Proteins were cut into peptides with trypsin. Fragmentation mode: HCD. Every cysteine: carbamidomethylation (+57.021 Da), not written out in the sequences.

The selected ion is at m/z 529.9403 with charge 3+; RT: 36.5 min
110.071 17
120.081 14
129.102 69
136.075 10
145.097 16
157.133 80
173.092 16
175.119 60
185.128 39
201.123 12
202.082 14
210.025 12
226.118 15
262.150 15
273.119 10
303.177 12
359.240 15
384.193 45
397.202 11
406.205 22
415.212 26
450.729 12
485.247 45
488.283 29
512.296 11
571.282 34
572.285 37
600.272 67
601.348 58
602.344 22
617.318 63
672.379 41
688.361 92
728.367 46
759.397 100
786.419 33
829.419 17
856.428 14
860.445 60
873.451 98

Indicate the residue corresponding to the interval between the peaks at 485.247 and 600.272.
Gap: 115.025 | Match: asparagine (N) with deamidation | Residue mass: 115.027

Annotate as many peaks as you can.
b2-NH3²⁺ at 120.08, internal-TA-CO at 145.10, internal-AL-CO at 157.13, internal-TA at 173.09, y1 at 175.12, internal-AL at 185.13, y3 at 359.24, b7-H2O²⁺ at 406.21, b7²⁺ at 415.21, b8²⁺ at 450.73, b4 at 485.25, y4 at 488.28, b5 at 600.27, y5 at 617.32, y6 at 688.36, b6 at 728.37, y7 at 759.40, b7 at 829.42, y8 at 860.45

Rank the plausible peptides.
RVNDN[Deamidated]KTAAEEALR
ID confidence: 95%

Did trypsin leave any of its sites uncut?
2 in total, after R1 and K6.

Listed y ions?
y1, y3, y4, y5, y6, y7 and y8.

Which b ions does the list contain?
b4, b5, b6, b7 and b8.